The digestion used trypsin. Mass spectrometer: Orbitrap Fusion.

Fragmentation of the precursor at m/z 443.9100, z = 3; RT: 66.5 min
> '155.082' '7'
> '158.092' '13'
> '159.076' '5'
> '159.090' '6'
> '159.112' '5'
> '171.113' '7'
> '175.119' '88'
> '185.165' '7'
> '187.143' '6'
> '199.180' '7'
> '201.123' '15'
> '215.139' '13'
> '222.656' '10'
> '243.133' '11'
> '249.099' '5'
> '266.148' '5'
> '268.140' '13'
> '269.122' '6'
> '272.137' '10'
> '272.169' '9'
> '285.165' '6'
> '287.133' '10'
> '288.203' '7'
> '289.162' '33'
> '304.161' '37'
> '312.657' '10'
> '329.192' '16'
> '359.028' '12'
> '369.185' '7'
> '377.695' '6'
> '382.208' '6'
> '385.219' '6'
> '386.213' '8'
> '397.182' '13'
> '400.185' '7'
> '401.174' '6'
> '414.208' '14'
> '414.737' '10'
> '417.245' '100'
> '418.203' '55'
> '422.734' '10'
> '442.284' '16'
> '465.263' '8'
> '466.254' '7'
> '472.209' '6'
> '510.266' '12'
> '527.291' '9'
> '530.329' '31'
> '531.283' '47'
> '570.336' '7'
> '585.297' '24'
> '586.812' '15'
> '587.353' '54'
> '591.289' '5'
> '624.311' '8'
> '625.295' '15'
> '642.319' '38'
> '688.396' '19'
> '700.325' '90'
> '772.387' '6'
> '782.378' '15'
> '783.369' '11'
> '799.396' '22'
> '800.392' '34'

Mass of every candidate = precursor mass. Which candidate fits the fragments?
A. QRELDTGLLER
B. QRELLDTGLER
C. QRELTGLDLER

A: QRELDTGLLER. How many b and y ions match? 11 for A, 6 for B and 6 for C.

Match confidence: 0.99
Peak identities: 158.092 y1-NH3, 159.076 internal TG, 171.113 internal GL, 175.119 y1, 215.139 internal EL-CO, 243.133 internal EL, 268.140 b2-NH3, 285.165 b2, 287.133 y2-NH3, 304.161 y2, 312.657 b5-H2O++, 386.213 a3, 397.182 b3-NH3, 414.208 b3, 417.245 y3, 510.266 b4-NH3, 527.291 b4, 530.329 y4, 587.353 y5, 624.311 b5-H2O, 625.295 b5-NH3, 642.319 b5, 688.396 y6, 782.378 b7-H2O, 783.369 b7-NH3, 800.392 b7